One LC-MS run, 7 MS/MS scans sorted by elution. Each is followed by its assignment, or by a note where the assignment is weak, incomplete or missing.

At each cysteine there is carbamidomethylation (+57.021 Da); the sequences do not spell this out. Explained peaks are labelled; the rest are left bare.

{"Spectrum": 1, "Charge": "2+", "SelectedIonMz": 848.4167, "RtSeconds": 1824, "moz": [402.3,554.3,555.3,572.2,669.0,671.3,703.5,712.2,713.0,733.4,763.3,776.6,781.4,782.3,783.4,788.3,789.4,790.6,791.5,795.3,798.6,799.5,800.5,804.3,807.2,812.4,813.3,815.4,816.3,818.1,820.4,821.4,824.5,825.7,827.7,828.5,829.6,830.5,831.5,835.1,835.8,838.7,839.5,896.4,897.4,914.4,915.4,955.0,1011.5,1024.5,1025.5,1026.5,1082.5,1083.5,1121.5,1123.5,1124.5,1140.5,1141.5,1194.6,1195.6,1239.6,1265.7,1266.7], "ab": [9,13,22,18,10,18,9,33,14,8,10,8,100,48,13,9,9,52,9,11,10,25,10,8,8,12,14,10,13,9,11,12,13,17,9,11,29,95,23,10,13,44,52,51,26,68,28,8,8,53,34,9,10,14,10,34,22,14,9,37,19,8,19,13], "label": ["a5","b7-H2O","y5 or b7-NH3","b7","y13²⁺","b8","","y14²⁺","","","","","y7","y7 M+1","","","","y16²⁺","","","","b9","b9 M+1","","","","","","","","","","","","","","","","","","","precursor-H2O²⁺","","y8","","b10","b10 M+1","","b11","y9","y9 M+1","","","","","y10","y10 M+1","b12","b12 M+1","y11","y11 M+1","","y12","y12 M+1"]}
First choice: N[+0.9840]GVSAAAVKDPESYSAK picked at isotope +1 (0.90)
Monoisotopic mass: 1693.8159 Da
Order not fixed by the main ion series: G2-V3, S13-K17

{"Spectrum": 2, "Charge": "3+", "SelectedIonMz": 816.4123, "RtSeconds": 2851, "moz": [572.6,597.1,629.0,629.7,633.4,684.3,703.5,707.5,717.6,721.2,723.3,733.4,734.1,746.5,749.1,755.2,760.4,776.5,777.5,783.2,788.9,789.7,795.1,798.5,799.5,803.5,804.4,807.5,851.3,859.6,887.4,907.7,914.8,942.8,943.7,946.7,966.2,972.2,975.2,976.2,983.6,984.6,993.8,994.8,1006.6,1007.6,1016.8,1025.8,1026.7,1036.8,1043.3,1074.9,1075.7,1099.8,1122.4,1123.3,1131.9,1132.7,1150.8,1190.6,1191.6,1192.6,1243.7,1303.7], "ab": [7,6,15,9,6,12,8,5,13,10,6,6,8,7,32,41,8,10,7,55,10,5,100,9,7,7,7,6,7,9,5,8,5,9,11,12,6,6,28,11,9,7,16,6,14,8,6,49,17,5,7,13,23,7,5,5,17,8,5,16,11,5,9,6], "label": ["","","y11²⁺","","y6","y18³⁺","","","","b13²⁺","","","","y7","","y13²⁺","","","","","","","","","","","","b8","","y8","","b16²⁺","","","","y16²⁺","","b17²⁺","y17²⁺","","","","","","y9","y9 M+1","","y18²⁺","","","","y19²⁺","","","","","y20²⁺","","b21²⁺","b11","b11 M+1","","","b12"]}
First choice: AILVTGHDMHDLHM[+15.9949]LLEQTAGK picked at isotope +1 (0.99)
Monoisotopic mass: 2445.2145 Da
Order not fixed by the main ion series: A1-I2, H7-D8, H10-D11, Q18-G21

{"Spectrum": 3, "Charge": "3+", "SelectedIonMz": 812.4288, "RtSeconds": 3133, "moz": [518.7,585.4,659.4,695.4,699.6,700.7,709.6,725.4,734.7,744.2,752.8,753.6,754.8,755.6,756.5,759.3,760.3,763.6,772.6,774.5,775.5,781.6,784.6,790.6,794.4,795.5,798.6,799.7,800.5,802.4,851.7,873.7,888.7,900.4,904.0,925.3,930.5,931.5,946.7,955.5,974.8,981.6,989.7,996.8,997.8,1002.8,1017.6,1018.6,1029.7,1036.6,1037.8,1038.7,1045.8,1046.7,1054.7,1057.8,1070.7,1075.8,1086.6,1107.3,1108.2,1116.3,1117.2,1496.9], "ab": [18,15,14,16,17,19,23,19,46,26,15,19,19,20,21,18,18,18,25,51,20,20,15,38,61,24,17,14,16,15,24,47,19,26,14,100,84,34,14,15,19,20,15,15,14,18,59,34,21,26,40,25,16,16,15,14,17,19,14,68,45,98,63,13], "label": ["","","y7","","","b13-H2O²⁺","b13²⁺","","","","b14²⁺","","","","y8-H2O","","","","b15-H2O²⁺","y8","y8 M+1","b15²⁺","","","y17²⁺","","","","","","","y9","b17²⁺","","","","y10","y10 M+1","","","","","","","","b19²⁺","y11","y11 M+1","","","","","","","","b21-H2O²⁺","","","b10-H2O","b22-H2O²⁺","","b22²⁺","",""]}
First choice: VKEFLETGTVAELSGVDDLAGVGK picked at isotope +1 (0.90)
Monoisotopic mass: 2433.2639 Da
Order not fixed by the main ion series: V1-T7, G8-L13, D18-L19, A20-V22, G23-K24

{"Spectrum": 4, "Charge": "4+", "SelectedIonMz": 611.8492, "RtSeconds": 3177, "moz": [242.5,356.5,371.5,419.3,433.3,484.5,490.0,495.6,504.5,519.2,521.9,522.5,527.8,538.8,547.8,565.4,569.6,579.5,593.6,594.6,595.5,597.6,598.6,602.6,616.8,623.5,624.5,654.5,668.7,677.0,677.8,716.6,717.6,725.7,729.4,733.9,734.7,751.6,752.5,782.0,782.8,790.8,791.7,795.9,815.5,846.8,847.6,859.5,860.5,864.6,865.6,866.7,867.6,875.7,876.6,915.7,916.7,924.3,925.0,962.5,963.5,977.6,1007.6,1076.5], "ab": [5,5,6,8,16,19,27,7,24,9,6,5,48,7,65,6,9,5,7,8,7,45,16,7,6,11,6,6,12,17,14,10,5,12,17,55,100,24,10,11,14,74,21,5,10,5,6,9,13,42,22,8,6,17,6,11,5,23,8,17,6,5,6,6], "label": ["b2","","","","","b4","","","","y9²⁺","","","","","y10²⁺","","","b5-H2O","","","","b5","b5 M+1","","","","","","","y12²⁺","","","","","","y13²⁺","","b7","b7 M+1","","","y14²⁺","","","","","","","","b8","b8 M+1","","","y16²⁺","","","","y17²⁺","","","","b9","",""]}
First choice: IQELLPGILNQMGPDSLVHLKK picked at isotope +1 (0.98)
Monoisotopic mass: 2442.3669 Da
Order not fixed by the main ion series: I1-Q2, E3-L4, Q11-M12, P14-K22

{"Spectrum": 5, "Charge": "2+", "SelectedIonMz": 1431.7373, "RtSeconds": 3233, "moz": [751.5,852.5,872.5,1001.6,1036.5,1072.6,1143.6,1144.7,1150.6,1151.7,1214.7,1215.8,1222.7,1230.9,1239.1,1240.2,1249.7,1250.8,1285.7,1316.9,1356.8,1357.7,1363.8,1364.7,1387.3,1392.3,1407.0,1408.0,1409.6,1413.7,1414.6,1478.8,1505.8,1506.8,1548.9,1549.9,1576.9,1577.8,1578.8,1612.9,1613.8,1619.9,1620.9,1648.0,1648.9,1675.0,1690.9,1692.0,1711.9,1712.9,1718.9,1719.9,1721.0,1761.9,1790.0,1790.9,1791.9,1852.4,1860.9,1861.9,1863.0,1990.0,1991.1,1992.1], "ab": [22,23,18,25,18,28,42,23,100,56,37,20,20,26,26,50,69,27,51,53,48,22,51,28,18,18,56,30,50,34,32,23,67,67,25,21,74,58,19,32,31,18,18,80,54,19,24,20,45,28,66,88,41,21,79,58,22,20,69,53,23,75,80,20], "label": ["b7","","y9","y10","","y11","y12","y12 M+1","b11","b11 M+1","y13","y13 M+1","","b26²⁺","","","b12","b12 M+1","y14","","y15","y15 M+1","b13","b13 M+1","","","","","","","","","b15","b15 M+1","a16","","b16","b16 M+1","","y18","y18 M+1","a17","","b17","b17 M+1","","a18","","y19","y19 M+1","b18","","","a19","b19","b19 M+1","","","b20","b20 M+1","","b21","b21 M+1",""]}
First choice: GRPITPEQAAEVNAAAAAAAEAAAQEALAK picked at isotope +1 (0.65); or GRPITPEQAAEVN[+0.9840]AAAAAAAEAAAQEALAK (0.20); or other (0.15)
The 1 Da shift has two readings: isotope or deamidation.

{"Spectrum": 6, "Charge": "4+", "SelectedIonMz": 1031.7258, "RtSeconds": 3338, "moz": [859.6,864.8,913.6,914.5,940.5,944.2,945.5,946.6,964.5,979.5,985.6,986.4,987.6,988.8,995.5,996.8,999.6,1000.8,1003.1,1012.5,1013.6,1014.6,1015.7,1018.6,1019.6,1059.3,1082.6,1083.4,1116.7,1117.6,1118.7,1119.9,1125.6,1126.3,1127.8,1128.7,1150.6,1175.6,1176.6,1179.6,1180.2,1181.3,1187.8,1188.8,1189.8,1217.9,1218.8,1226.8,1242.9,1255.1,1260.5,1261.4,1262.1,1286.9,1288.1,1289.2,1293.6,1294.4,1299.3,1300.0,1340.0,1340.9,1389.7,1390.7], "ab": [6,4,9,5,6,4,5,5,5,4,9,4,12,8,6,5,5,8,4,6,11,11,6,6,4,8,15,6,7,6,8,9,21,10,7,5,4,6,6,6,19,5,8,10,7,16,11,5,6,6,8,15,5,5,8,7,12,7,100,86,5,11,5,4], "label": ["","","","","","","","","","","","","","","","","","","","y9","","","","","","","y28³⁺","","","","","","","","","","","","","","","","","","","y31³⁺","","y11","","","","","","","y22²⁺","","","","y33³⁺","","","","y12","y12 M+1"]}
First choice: NIDENYEAAM[+15.9949]EHNPENFIQVNMLYVDMEVNGVHVK picked at isotope +2 (0.55); or NIDENYEAAMEHNPENFIQVNM[+15.9949]LYVDMEVNGVHVK picked at isotope +2 (0.15); or other (0.30)
Localization is not certain.

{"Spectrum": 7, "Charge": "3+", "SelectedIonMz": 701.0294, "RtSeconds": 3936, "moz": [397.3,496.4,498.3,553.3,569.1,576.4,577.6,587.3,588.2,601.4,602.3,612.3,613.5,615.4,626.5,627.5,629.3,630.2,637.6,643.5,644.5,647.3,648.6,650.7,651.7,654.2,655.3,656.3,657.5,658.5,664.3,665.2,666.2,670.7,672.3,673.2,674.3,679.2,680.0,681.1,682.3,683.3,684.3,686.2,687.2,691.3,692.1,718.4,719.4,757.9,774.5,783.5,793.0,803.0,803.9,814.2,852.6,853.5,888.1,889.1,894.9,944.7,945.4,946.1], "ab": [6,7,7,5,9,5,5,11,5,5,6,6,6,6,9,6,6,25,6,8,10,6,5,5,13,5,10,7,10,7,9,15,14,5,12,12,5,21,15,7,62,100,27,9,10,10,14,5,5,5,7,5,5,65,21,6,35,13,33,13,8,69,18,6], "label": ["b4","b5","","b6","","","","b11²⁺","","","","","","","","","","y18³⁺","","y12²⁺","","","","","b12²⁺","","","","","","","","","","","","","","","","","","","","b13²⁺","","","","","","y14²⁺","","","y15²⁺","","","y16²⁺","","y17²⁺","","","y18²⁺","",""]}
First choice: VILAVGDFMNIQAHACVGGK picked at isotope +1 (0.75); or other (0.25)

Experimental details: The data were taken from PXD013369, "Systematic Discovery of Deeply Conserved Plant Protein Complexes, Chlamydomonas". The sample was taken from Chlamydomonas reinhardtii. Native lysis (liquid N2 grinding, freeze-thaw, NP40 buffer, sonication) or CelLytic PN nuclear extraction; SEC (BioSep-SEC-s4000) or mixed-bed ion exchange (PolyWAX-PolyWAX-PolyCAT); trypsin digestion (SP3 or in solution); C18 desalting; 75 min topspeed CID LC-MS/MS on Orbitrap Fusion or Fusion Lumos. Sample conditions: run type: fraction series; material: whole cells; fraction: 50. The protease here was trypsin. Fragmented by CID. MS2 resolution: low (0.5 m/z tolerance).